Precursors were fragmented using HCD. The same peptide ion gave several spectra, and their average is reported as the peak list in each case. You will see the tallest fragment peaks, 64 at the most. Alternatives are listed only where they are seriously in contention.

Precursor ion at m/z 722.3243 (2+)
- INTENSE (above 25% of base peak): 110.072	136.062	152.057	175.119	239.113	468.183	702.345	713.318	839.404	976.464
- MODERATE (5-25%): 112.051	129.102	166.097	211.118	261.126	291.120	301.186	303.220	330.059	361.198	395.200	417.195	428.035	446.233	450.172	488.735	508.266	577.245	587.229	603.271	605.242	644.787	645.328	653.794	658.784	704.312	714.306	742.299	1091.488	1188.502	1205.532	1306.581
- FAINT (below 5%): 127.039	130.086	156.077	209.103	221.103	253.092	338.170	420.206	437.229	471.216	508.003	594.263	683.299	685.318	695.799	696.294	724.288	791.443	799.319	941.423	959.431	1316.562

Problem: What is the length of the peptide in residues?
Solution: It has 11 residues.

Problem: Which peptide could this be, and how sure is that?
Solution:
  HTNDHHGHFWR | 99%

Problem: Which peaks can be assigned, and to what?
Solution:
- 175.119: y1
- 361.198: y2
- 508.266: y3
- 645.328: y4
- 702.345: y5
- 839.404: y6
- 420.206: y6++
- 976.464: y7
- 488.735: y7++
- 1091.488: y8
- 1205.532: y9
- 603.271: y9++
- 1306.581: y10
- 653.794: y10++
- 239.113: b2
- 468.183: b4
- 605.242: b5
- 742.299: b6
- 799.319: b7
- 685.318: y5-NH3
- 959.431: y7-NH3
- 1188.502: y9-NH3
- 594.263: y9-H2O++
- 644.787: y10-H2O++
- 221.103: b2-H2O
- 450.172: b4-H2O
- 587.229: b5-H2O
- 724.288: b6-H2O
- 211.118: a2
- 577.245: a5
- 714.306: a6
- 713.318: p-H2O++
- 253.092: int. DH
- 471.216: int. HFW
- 110.072: immonium H

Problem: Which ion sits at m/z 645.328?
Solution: The m/z 645.328 peak is y4, meaning the last 4 residues (HFWR), charge 1+.

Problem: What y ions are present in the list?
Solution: y1, y2, y3, y4, y5, y6, y7, y8, y9 and y10.